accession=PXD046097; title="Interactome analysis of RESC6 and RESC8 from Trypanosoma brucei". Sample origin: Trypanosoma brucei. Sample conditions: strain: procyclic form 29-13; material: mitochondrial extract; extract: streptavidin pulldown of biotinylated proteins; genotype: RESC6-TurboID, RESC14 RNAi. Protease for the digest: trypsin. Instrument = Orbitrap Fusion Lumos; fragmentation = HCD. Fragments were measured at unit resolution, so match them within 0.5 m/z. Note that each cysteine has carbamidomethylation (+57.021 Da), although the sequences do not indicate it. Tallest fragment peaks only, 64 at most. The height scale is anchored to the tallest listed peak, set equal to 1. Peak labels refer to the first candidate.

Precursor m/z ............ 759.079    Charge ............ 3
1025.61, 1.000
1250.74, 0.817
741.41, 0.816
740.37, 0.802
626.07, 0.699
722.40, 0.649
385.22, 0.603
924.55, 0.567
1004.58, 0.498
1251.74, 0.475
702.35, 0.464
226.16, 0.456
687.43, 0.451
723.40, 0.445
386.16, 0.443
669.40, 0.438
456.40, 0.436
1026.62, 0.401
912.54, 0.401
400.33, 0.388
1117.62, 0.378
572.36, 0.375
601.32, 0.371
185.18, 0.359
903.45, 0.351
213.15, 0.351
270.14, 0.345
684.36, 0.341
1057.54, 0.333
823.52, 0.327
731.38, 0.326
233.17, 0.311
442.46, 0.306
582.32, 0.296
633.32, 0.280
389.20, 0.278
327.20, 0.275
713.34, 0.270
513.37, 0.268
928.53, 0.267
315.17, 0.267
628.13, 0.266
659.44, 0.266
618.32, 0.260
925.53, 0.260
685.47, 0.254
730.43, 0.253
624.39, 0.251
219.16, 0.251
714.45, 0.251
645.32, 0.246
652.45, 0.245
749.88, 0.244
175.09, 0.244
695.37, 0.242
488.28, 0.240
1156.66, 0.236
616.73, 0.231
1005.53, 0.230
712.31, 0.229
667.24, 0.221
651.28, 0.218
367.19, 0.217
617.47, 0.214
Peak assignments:
ion	m/z
y1	175.09
y3^2	226.16
b3	389.20
b7^2	400.33
b4	488.28
b9^2 or y9^2	513.37
b5	601.32
b11^2 or y11^2	626.07
b6-18	684.36
b6	702.35
y6	722.40
y7	823.52
b8	912.54
y8	924.55
y8 iso1	925.53
b9 or y9	1025.61
b11 or y11	1250.74
Putative IDs: {"NHHVLTPLLPQTTTGTLEFR": "99%"}
Modified residues: none | Formula: C102H163N29O30 | Monoisotopic mass: 2274.2121 Da | Protein match: NADH dehydrogenase (Tb10.6k15.0960, Q38A31) | Protein positions: 43-62 | Protein's organism: Trypanosoma brucei | Residues the ladder does not order: N1-H3, L9-T12, G15-L17, E18-F19